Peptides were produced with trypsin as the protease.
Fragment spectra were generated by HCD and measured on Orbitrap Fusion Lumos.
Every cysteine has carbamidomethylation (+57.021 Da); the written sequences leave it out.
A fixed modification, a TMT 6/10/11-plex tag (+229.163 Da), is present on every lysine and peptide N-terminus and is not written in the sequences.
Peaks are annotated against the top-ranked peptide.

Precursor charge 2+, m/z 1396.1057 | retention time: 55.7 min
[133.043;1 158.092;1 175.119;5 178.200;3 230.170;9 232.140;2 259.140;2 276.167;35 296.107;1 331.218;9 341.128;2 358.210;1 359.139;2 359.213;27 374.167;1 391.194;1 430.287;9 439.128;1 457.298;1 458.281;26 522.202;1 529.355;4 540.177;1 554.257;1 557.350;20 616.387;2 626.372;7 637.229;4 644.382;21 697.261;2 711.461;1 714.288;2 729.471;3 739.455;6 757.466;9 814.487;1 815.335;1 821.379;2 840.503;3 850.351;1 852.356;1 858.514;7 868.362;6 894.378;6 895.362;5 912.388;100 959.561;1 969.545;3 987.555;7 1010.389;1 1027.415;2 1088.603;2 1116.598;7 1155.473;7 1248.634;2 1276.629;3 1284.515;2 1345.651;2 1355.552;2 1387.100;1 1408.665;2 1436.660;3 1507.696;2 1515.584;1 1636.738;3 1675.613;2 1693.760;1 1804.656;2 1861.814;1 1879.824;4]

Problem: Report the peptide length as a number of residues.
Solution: Residue count: 22.

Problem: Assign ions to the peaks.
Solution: 175.119 -> y1, 276.167 -> y2, 391.194 -> y3, 554.257 -> y4, 714.288 -> y5, 815.335 -> y6, 912.388 -> y7, 1027.415 -> y8, 1155.473 -> y10, 1284.515 -> y11, 1355.552 -> y12, 1515.584 -> y13, 1675.613 -> y14, 1804.656 -> y15, 359.213 -> b1, 458.281 -> b2, 557.350 -> b3, 644.382 -> b4, 757.466 -> b5, 858.514 -> b6, 987.555 -> b7, 1116.598 -> b8, 1276.629 -> b9, 1436.660 -> b10, 1507.696 -> b11, 1636.738 -> b12, 1693.760 -> b13, 1879.824 -> b15, 158.092 -> y1-NH3, 259.140 -> y2-NH3, 374.167 -> y3-NH3, 697.261 -> y5-NH3, 894.378 -> y7-H2O, 895.362 -> y7-NH3, 1010.389 -> y8-NH3, 626.372 -> b4-H2O, 739.455 -> b5-H2O, 840.503 -> b6-H2O, 969.545 -> b7-H2O, 1861.814 -> b15-H2O, 331.218 -> a1, 430.287 -> a2, 529.355 -> a3, 616.387 -> a4, 729.471 -> a5, 959.561 -> a7, 1088.603 -> a8, 1248.634 -> a9, 1408.665 -> a10, 1387.100 -> prec-H2O^2+, 341.128 -> int PTC-H2O, 359.139 -> int PTC, 439.128 -> int CYD, 522.202 -> int PTCY, 540.177 -> int TCYD, 637.229 -> int PTCYD, 133.043 -> imm. C(cam), 230.170 -> intact tag

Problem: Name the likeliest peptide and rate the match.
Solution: EVVSLTEECCAEGADPTCYDTR
How sure: very high, 99%

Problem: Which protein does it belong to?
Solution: Vitamin D-binding protein (Gc, P21614), residues 66 to 87.

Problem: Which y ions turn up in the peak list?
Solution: y1, y2, y3, y4, y5, y6, y7, y8, y10, y11, y12, y13, y14 and y15.

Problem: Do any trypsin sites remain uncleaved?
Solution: Count: 0.